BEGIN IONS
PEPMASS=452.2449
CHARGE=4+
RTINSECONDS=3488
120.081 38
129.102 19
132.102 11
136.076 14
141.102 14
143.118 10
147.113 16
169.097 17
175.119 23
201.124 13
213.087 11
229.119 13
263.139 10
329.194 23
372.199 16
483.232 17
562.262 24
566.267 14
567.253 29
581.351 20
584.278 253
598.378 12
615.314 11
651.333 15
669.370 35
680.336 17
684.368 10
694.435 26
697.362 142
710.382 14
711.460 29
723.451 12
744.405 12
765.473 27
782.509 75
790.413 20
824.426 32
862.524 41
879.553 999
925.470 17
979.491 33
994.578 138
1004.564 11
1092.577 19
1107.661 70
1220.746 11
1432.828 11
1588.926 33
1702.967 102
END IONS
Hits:
1. FPEVAAVLTGHAHVTEK: strong
Modifications: none
Elemental formula: C82H128N22O24
Precursor error: +1.8 ppm
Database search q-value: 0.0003
Order taken from the database: F1-A6, T9-H11, A12-E16
Interpreted peaks:
  120.081 imm. F
  979.491 y9
  1092.577 y10
  129.102 y1-H2O
  147.113 y1
  615.314 b6
  684.368 y6

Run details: Proteolytic enzyme: trypsin. Mass spectrometer used: Orbitrap Exploris 480.